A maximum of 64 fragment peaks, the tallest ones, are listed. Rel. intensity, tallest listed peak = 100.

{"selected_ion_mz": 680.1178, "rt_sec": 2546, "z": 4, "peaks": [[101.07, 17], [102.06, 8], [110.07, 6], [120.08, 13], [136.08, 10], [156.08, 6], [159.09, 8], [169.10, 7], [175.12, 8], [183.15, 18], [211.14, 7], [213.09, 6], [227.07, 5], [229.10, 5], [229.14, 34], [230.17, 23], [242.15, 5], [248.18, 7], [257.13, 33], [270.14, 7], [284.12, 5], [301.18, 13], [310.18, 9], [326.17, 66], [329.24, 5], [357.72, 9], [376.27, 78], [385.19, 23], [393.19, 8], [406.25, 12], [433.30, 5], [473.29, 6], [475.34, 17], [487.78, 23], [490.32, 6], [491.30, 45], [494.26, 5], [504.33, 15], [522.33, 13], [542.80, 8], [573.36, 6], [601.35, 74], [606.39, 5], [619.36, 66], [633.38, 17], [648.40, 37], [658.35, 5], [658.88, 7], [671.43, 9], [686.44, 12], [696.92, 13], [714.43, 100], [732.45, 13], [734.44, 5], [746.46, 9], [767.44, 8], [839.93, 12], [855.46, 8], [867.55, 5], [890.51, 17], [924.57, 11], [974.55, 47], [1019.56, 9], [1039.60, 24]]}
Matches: {"[+229.1629]-VSGQLPIDPATGSM[+15.9949]VEGTIQDK[+229.1629]": "very high"}
Modified residues: a TMT 6/10/11-plex tag on the N-terminus, oxidation on M14 and a TMT 6/10/11-plex tag on K22
Formula: C111[13C]8H199N27[15N]2O40S
Precursor mass error: +2.3 ppm
Backbone bonds with an ion: 12 of 21
Specificity: one end was not made by the enzyme
Residues whose order the peaks leave open: S2-G3, P6-I7, P9-V15, G17-T18
Labelled peaks: 714.43 is b5+ | 376.27 is y1+ | 601.35 is b4+ | 619.36 is y3+ | 326.17 is int(PID) | 491.30 is y2+ | 1039.60 is b8+ | 230.17 is intact tag | 183.15 is int(LP-CO) | 101.07 is Q immonium | 890.51 is y6+ | 301.18 is y3-H2O++ | 732.45 is y4+ | 686.44 is a5+ | 839.93 is y14++ | 924.57 is b7+ | 1019.56 is y7+ | 357.72 is y4-H2O++ | 310.18 is y3++ | 102.06 is E immonium | 270.14 is int(PAT) | 211.14 is int(LP) | 169.10 is int(PA) | 473.29 is b3+ | 213.09 is int(DP) | 573.36 is a4+ | 284.12 is int(DPA) | 494.26 is int(PIDPA) | 242.15 is int(QL) | 329.24 is b1+

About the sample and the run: The specimen is from Oceanidesulfovibrio marinus. Recorded for this sample: run type: fraction series; strain: CS1; material: cells. The peptides result from digestion with trypsin. Data were collected with HCD fragmentation on Q Exactive Plus.